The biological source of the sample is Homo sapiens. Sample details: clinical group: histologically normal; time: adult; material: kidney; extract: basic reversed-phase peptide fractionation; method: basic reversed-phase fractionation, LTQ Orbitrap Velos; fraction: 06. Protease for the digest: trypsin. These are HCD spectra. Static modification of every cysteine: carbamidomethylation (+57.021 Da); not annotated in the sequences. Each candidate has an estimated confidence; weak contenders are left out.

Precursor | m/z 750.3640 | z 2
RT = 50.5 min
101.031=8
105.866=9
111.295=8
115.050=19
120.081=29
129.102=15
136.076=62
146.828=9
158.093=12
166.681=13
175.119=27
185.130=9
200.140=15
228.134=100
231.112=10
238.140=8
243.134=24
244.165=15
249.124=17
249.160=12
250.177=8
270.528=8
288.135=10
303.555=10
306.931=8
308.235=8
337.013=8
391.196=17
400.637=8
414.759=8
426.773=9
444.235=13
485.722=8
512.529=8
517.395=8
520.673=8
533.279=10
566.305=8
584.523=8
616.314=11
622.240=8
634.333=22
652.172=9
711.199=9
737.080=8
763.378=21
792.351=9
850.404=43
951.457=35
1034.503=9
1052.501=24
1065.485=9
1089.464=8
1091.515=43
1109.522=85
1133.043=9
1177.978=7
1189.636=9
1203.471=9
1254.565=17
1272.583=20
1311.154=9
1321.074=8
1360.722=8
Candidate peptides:
* [Carbamyl]-ALYGTTSETATWR (confident, 99%)
Modifications: carbamylation on the N-terminus | Formula: C65H98N18O23 | Calculated monoisotopic mass: 1498.7052 Da | Precursor error: +5.5 ppm | Share of listed intensity explained: 58% | Bond coverage: 10 of 12 | Protein's organism: Homo sapiens | Neutral mass: 1498.713 Da | Residues whose order the peaks leave open: A10-W12
Labelled peaks:
101.031=8 ?
105.866=9 ?
111.295=8 ?
115.050=19 b(1)
120.081=29 ?
129.102=15 ?
136.076=62 imm. Y
146.828=9 ?
158.093=12 y(1)-NH3
166.681=13 ?
175.119=27 y(1)
185.130=9 ?
200.140=15 a(2)
228.134=100 b(2)
231.112=10 ?
238.140=8 ?
243.134=24 ?
244.165=15 ?
249.124=17 ?
249.160=12 ?
250.177=8 ?
270.528=8 ?
288.135=10 internal-TW
303.555=10 ?
306.931=8 ?
308.235=8 ?
337.013=8 ?
391.196=17 b(3)
400.637=8 ?
414.759=8 ?
426.773=9 ?
444.235=13 y(3)-H2O
485.722=8 ?
512.529=8 ?
517.395=8 ?
520.673=8 ?
533.279=10 y(4)
566.305=8 ?
584.523=8 ?
616.314=11 y(5)-H2O
622.240=8 ?
634.333=22 y(5)
652.172=9 ?
711.199=9 ?
737.080=8 ?
763.378=21 y(6)
792.351=9 ?
850.404=43 y(7)
951.457=35 y(8)
1034.503=9 ?
1052.501=24 y(9)
1065.485=9 ?
1089.464=8 ?
1091.515=43 y(10)-H2O
1109.522=85 y(10)
1133.043=9 ?
1177.978=7 ?
1189.636=9 ?
1203.471=9 ?
1254.565=17 y(11)-H2O
1272.583=20 y(11)
1311.154=9 ?
1321.074=8 ?
1360.722=8 ?